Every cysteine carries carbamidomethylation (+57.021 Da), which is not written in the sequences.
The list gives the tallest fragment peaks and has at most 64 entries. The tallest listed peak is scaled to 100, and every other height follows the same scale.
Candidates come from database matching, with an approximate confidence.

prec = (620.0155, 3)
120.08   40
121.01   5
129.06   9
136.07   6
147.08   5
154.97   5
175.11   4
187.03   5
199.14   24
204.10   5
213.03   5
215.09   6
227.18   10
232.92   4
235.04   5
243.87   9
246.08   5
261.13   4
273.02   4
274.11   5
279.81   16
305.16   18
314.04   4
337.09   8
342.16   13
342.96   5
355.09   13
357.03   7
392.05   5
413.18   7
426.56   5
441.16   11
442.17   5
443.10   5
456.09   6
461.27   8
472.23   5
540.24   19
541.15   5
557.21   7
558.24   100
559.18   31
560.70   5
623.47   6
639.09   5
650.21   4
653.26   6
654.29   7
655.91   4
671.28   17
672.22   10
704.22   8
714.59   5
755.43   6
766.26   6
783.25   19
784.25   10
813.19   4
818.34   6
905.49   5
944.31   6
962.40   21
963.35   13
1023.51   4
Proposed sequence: LLDVVNEIGSFIPGVTGK (prob. 99%)
PTMs: none | Formula: C85H140N20O26 | Neutral mass: 1857.025 Da | Order not shown by the fragments: N6-E7, G14-V15
Marked peaks:
| m/z | ion |
|---|---|
| 147.08 | y1 |
| 204.10 | y2 |
| 305.16 | y3 |
| 461.27 | y5 |
| 558.24 | y6 |
| 279.81 | y6++ |
| 671.28 | y7 |
| 818.34 | y8 |
| 905.49 | y9 |
| 962.40 | y10 |
| 227.18 | b2 |
| 342.16 | b3 |
| 441.16 | b4 |
| 540.24 | b5 |
| 783.25 | b7 |
| 129.06 | y1-H2O |
| 187.03 | y2-NH3 |
| 766.26 | b7-NH3 |
| 199.14 | a2 |
| 314.04 | a3 |
| 413.18 | a4 |
| 120.08 | imm. F |
| 541.15 | b5 isotope |
| 559.18 | y6 isotope |
| 672.22 | y7 isotope |
| 784.25 | b7 isotope |
| 963.35 | y10 isotope |

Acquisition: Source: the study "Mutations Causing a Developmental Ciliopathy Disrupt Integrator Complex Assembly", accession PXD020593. Species in the dataset: Drosophila melanogaster and Homo sapiens. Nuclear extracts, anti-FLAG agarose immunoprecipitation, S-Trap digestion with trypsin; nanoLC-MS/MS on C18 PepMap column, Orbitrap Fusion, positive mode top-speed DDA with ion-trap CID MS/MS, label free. Conditions of this sample: strain: S2. The proteins had been digested by trypsin. The spectra were recorded on Orbitrap Fusion. Fragment tolerance: 0.5 m/z.